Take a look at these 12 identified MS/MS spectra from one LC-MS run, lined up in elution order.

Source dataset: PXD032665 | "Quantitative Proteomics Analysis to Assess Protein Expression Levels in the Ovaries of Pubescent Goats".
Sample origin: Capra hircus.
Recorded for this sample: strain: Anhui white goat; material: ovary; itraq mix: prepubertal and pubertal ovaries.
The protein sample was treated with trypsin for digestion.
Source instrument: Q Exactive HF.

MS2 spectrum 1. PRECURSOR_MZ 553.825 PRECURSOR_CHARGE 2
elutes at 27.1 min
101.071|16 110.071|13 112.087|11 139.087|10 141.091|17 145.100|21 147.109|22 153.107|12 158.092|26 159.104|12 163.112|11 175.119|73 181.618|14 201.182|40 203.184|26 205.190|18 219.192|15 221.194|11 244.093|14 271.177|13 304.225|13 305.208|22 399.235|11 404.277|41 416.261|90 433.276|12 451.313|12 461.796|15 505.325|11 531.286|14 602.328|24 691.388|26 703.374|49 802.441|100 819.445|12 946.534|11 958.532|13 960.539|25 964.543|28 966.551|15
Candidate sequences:
1) [iTRAQ8plex]-VTADQLR (prob. 99%)
Annotation:
m/z 175.119: y1
m/z 416.261: y3
m/z 531.286: y4
m/z 602.328: y5
m/z 703.374: y6
m/z 404.277: b1
m/z 505.325: b2
m/z 691.388: b4
m/z 819.445: b5
m/z 158.092: y1-NH3
m/z 271.177: y2-NH3
m/z 399.235: y3-NH3
m/z 244.093: internal DQ
m/z 101.071: immonium Q
m/z 112.087: immonium R-NH3

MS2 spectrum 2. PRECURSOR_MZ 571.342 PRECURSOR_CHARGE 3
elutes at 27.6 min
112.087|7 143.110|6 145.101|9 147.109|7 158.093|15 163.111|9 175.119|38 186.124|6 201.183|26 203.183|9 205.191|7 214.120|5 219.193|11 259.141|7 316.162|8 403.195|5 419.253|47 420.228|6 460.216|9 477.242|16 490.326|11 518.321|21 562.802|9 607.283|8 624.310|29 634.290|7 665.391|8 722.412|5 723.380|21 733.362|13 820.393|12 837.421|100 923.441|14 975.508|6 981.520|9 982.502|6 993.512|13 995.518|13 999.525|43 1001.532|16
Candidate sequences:
1) [iTRAQ8plex]-K[iTRAQ8plex]QEVTTIER (prob. 90%)
Annotation:
m/z 175.119: y1
m/z 975.508: y8
m/z 158.093: y1-NH3
m/z 112.087: immonium R-NH3

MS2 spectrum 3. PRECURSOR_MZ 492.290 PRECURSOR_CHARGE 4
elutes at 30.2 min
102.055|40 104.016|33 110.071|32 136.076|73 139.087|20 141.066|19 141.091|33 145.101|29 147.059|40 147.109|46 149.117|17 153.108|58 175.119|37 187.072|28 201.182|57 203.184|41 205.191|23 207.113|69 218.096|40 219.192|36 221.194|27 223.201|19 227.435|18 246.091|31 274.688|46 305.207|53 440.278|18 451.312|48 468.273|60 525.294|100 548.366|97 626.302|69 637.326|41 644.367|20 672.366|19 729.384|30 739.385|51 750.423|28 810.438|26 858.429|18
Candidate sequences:
1) [iTRAQ8plex]-YGFGEAGK[iTRAQ8plex]PK[iTRAQ8plex] (prob. 99%)
Annotation:
m/z 451.312: y1
m/z 548.366: y2
m/z 274.688: y2++
m/z 468.273: b1
m/z 525.294: b2
m/z 672.366: b3
m/z 729.384: b4
m/z 858.429: b5
m/z 440.278: a1
m/z 644.367: a3
m/z 102.055: immonium E
m/z 136.076: immonium Y

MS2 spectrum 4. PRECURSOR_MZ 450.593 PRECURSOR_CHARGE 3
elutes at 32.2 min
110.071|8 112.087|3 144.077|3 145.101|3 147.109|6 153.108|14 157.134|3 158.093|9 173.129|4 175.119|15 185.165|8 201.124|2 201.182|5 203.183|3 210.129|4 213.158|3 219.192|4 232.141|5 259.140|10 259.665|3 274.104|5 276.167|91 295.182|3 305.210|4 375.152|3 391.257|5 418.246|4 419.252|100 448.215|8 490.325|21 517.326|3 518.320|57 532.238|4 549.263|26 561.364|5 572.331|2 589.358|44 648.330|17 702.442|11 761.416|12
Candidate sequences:
1) [iTRAQ8plex]-NVALVTGDTR (prob. 99%)
Annotation:
m/z 175.119: y1
m/z 276.167: y2
m/z 448.215: y4
m/z 549.263: y5
m/z 648.330: y6
m/z 761.416: y7
m/z 419.252: b1
m/z 518.320: b2
m/z 589.358: b3
m/z 702.442: b4
m/z 158.093: y1-NH3
m/z 259.140: y2-NH3
m/z 532.238: y5-NH3
m/z 572.331: b3-NH3
m/z 391.257: a1
m/z 490.325: a2
m/z 561.364: a3
m/z 173.129: internal VT-CO
m/z 185.165: internal LV-CO
m/z 201.124: internal VT
m/z 213.158: internal LV
m/z 274.104: internal TGD
m/z 375.152: internal TGDT
m/z 112.087: immonium R-NH3
m/z 305.210: intact tag

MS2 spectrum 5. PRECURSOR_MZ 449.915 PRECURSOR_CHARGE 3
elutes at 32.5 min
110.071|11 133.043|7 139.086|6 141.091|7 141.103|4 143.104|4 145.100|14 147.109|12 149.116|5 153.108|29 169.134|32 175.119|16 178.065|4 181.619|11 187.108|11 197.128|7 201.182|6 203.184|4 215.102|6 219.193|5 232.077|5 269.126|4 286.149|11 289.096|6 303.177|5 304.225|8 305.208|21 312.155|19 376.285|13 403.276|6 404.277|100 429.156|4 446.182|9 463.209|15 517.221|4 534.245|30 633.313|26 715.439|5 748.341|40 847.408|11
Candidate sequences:
1) [iTRAQ8plex]-VPVDVAC[Carbamidomethyl]QR (prob. 99%)
Annotation:
m/z 175.119: y1
m/z 303.177: y2
m/z 463.209: y3
m/z 534.245: y4
m/z 633.313: y5
m/z 748.341: y6
m/z 847.408: y7
m/z 404.277: b1
m/z 286.149: y2-NH3
m/z 446.182: y3-NH3
m/z 517.221: y4-NH3
m/z 376.285: a1
m/z 169.134: internal PV-CO
m/z 187.108: internal VD-CO
m/z 197.128: internal PV
m/z 215.102: internal VD
m/z 232.077: internal AC[Carbamidomethyl]
m/z 289.096: internal C[Carbamidomethyl]Q
m/z 312.155: internal PVD
m/z 133.043: immonium C(cam)

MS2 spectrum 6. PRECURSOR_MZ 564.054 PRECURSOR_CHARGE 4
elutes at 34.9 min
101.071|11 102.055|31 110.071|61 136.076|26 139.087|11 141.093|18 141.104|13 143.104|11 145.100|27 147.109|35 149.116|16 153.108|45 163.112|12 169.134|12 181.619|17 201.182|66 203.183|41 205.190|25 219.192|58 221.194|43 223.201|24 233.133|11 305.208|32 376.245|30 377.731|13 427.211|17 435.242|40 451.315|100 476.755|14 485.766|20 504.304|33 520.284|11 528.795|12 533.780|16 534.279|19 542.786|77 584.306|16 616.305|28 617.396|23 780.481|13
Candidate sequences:
1) [iTRAQ8plex]-AQLHDTNM[Oxidation]ELTDLK[iTRAQ8plex] (prob. 99%)
Annotation:
m/z 451.315: y1
m/z 780.481: y4
m/z 376.245: b1
m/z 504.304: b2
m/z 617.396: b3
m/z 377.731: b4++
m/z 435.242: b5++
m/z 485.766: b6++
m/z 542.786: b7++
m/z 616.305: b8++
m/z 476.755: b6-H2O++
m/z 533.780: b7-H2O++
m/z 534.279: b7-NH3++
m/z 101.071: immonium Q
m/z 102.055: immonium E
m/z 110.071: immonium H

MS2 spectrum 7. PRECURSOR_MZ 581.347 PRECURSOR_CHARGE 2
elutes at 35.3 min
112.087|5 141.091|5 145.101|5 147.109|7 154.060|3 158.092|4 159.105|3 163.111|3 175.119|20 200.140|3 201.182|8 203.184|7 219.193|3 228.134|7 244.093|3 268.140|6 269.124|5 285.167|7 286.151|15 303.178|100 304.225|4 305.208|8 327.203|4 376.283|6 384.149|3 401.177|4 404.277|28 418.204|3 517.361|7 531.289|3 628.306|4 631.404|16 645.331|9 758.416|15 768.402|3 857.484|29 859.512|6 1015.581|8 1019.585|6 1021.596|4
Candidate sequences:
1) [iTRAQ8plex]-VLNIDQR (prob. 99%)
Annotation:
m/z 175.119: y1
m/z 303.178: y2
m/z 418.204: y3
m/z 531.289: y4
m/z 645.331: y5
m/z 758.416: y6
m/z 404.277: b1
m/z 517.361: b2
m/z 631.404: b3
m/z 859.512: b5
m/z 158.092: y1-NH3
m/z 285.167: y2-H2O
m/z 286.151: y2-NH3
m/z 401.177: y3-NH3
m/z 628.306: y5-NH3
m/z 376.283: a1
m/z 200.140: internal LN-CO
m/z 228.134: internal LN
m/z 244.093: internal DQ
m/z 112.087: immonium R-NH3

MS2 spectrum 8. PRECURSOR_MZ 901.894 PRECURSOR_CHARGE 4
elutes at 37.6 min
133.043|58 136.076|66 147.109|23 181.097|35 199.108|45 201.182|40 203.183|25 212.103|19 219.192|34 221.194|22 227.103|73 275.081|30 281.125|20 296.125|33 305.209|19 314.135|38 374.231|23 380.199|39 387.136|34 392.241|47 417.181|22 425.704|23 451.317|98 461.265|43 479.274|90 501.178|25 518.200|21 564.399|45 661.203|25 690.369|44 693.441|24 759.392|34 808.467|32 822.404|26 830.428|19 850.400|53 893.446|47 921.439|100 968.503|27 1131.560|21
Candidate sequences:
1) [iTRAQ8plex]-SSPNC[Carbamidomethyl]APEC[Carbamidomethyl]NC[Carbamidomethyl]PESYPTAM[Oxidation]YC[Carbamidomethyl]DELK[iTRAQ8plex] (prob. 90%)
Annotation:
m/z 451.317: y1
m/z 564.399: y2
m/z 693.441: y3
m/z 808.467: y4
m/z 968.503: y5
m/z 1131.560: y6
m/z 392.241: b1
m/z 479.274: b2
m/z 690.369: b4
m/z 850.400: b5
m/z 921.439: b6
m/z 461.265: b2-H2O
m/z 822.404: a5
m/z 893.446: a6
m/z 181.097: internal PT-H2O
m/z 199.108: internal PT
m/z 212.103: internal PN
m/z 227.103: internal PE
m/z 275.081: internal NC[Carbamidomethyl]
m/z 296.125: internal PES-H2O
m/z 314.135: internal PES
m/z 417.181: internal PTAM[Oxidation]
m/z 661.203: internal PEC[Carbamidomethyl]NC[Carbamidomethyl]
m/z 133.043: immonium C(cam)
m/z 136.076: immonium Y
m/z 305.209: intact tag

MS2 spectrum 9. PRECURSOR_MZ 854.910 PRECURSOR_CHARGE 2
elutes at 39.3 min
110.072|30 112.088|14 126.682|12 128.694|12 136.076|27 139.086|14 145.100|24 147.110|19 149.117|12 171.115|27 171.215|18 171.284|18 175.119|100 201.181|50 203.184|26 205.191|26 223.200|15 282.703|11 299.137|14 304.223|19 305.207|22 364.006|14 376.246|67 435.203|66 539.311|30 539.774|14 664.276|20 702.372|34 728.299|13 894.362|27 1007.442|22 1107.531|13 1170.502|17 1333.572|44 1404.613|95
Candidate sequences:
1) [iTRAQ8plex]-AYYLTENDMER (prob. 99%)
Annotation:
m/z 175.119: y1
m/z 435.203: y3
m/z 664.276: y5
m/z 894.362: y7
m/z 1007.442: y8
m/z 1170.502: y9
m/z 1333.572: y10
m/z 376.246: b1
m/z 539.311: b2
m/z 702.372: b3
m/z 112.088: immonium R-NH3
m/z 136.076: immonium Y

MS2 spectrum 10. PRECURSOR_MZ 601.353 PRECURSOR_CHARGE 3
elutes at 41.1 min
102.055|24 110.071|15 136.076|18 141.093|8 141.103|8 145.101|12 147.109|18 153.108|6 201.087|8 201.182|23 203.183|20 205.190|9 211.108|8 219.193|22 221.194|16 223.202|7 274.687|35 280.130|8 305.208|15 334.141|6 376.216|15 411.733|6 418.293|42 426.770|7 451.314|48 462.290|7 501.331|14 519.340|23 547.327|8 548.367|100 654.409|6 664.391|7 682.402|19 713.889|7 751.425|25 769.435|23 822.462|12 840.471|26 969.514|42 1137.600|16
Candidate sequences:
1) [iTRAQ8plex]-LTYSAEVSVPK[iTRAQ8plex] (prob. 99%)
Annotation:
m/z 451.314: y1
m/z 548.367: y2
m/z 274.687: y2++
m/z 418.293: b1
m/z 519.340: b2
m/z 682.402: b3
m/z 769.435: b4
m/z 840.471: b5
m/z 969.514: b6
m/z 501.331: b2-H2O
m/z 664.391: b3-H2O
m/z 751.425: b4-H2O
m/z 822.462: b5-H2O
m/z 1137.600: b8-H2O
m/z 654.409: a3
m/z 201.087: internal AE
m/z 102.055: immonium E
m/z 136.076: immonium Y
m/z 305.208: intact tag

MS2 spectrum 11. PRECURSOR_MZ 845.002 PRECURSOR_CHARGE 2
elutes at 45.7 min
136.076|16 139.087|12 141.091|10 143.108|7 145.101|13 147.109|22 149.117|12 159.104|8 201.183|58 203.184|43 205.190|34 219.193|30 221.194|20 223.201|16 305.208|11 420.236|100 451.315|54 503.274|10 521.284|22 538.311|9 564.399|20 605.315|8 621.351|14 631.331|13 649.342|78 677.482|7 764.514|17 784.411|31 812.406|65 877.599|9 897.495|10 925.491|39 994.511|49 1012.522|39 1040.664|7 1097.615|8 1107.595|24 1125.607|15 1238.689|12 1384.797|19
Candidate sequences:
1) [iTRAQ8plex]-DTQYLSLIK[iTRAQ8plex] (prob. 99%)
Annotation:
m/z 451.315: y1
m/z 564.399: y2
m/z 677.482: y3
m/z 764.514: y4
m/z 877.599: y5
m/z 1040.664: y6
m/z 420.236: b1
m/z 521.284: b2
m/z 649.342: b3
m/z 812.406: b4
m/z 925.491: b5
m/z 1012.522: b6
m/z 1125.607: b7
m/z 1238.689: b8
m/z 503.274: b2-H2O
m/z 631.331: b3-H2O
m/z 994.511: b6-H2O
m/z 1107.595: b7-H2O
m/z 621.351: a3
m/z 784.411: a4
m/z 897.495: a5
m/z 1097.615: a7
m/z 136.076: immonium Y
m/z 305.208: intact tag

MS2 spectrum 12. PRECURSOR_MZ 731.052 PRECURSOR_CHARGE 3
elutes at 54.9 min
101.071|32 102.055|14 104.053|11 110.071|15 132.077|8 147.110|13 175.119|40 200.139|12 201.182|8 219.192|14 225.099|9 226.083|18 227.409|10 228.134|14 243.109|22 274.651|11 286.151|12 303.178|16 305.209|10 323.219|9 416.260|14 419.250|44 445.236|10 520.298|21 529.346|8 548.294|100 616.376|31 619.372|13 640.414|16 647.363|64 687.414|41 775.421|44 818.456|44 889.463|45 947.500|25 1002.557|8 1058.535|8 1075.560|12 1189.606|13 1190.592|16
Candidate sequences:
1) [iTRAQ8plex]-NEVQNLNQEMASLLQR (prob. 99%)
Annotation:
m/z 175.119: y1
m/z 303.178: y2
m/z 416.260: y3
m/z 529.346: y4
m/z 616.376: y5
m/z 687.414: y6
m/z 818.456: y7
m/z 947.500: y8
m/z 1075.560: y9
m/z 1189.606: y10
m/z 419.250: b1
m/z 548.294: b2
m/z 647.363: b3
m/z 775.421: b4
m/z 889.463: b5
m/z 1002.557: b6
m/z 286.151: y2-NH3
m/z 1058.535: y9-NH3
m/z 520.298: a2
m/z 619.372: a3
m/z 200.139: internal VQ-CO
m/z 228.134: internal VQ
m/z 243.109: internal QN
m/z 101.071: immonium Q
m/z 102.055: immonium E
m/z 104.053: immonium M